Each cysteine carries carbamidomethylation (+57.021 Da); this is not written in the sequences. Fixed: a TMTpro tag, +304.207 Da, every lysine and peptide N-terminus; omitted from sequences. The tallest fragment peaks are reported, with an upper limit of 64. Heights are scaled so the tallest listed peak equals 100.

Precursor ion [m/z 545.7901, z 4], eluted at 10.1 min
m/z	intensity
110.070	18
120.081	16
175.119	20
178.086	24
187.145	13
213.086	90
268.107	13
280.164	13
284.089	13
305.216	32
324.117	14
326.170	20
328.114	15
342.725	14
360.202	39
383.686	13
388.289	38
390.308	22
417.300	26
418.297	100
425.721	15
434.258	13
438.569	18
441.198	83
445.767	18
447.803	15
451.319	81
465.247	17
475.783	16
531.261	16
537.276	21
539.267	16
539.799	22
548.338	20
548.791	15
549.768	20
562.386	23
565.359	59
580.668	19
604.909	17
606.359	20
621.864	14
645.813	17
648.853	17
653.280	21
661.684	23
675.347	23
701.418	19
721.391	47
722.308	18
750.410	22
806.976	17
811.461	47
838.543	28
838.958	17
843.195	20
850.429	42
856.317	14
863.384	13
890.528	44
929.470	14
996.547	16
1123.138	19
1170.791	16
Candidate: LMGDEPDLDPDINK
How sure: secure
Other candidates: -
Mods: only the fixed ones | Molecular formula: C82[13C]14H156N18[15N]4O32S | Precursor error: -0.7 ppm | Matched intensity: 38% | Bond coverage: 7 of 13 | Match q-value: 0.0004
Ions assigned:
110.070	18	?
120.081	16	?
175.119	20	?
178.086	24	?
187.145	13	?
213.086	90	?
268.107	13	?
280.164	13	?
284.089	13	?
305.216	32	intact tag
324.117	14	?
326.170	20	int(PDL)
328.114	15	int(DPD)
342.725	14	?
360.202	39	?
383.686	13	?
388.289	38	?
390.308	22	?
417.300	26	?
418.297	100	b1
425.721	15	?
434.258	13	?
438.569	18	?
441.198	83	int(PDLD)
445.767	18	y5++
447.803	15	?
451.319	81	y1
465.247	17	?
475.783	16	?
531.261	16	?
537.276	21	?
539.267	16	?
539.799	22	?
548.338	20	y2-NH3
548.791	15	?
549.768	20	?
562.386	23	?
565.359	59	y2
580.668	19	?
604.909	17	?
606.359	20	b3
621.864	14	?
645.813	17	?
648.853	17	?
653.280	21	int(PDLDPD)
661.684	23	?
675.347	23	?
701.418	19	?
721.391	47	b4
722.308	18	?
750.410	22	?
806.976	17	?
811.461	47	?
838.543	28	?
838.958	17	?
843.195	20	?
850.429	42	b5
856.317	14	?
863.384	13	?
890.528	44	y5
929.470	14	b6-H2O
996.547	16	?
1123.138	19	?
1170.791	16	?

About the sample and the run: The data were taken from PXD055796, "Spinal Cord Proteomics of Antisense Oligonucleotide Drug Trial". Organism(s): Homo sapiens. Protease for the digest: trypsin. MS instrument: Orbitrap Astral | fragmentation: HCD.